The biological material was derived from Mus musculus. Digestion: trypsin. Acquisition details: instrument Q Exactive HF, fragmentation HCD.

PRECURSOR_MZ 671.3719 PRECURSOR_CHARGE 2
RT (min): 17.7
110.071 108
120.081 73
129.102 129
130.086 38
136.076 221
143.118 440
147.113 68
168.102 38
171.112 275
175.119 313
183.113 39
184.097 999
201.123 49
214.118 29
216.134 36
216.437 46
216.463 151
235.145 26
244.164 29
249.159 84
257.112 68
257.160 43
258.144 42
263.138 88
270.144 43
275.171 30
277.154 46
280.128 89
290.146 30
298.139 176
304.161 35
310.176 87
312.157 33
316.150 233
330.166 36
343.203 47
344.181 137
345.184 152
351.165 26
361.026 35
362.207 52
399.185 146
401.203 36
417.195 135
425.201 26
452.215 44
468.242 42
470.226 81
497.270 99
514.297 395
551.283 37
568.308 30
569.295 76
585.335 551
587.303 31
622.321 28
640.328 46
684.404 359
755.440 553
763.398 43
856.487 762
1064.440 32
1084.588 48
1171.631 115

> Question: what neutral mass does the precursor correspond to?
First m/z − 1.00728, then × 2: 1340.729 Da.

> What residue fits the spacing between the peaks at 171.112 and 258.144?
The peaks are 87.032 apart, matching serine (S) with residue mass 87.032.

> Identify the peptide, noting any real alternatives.
AVSK[Succinyl]TAVAPIER
Reliability: 90%

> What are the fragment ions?
  143.12 a2
  171.11 b2
  175.12 y1
  258.14 b3
  298.14 internal-SK[Succinyl]-H2O
  304.16 y2
  312.16 internal-K[Succinyl]T-H2O
  316.15 internal-SK[Succinyl]
  330.17 internal-K[Succinyl]T
  399.19 internal-SK[Succinyl]T-H2O
  401.20 internal-K[Succinyl]TA
  417.20 internal-SK[Succinyl]T
  468.24 b4-H2O
  497.27 y4-NH3
  514.30 y4
  568.31 y5-NH3
  569.30 b5-H2O
  585.34 y5
  587.30 b5
  640.33 b6-H2O
  684.40 y6
  755.44 y7
  856.49 y8
  1084.59 y9
  1171.63 y10

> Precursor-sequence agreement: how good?
That is an error of -0.5 ppm, since the calculated m/z is 671.3723.

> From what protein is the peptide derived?
ADP/ATP translocase 1 (Slc25a4, P48962), residues 20 to 31 (other genes whose proteins hold it: 1).

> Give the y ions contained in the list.
y1, y2, y4, y5, y6, y7, y8, y9 and y10.

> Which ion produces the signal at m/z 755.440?
At m/z 755.440 the ion is y7, which denotes the last 7 residues (AVAPIER), charge 1+.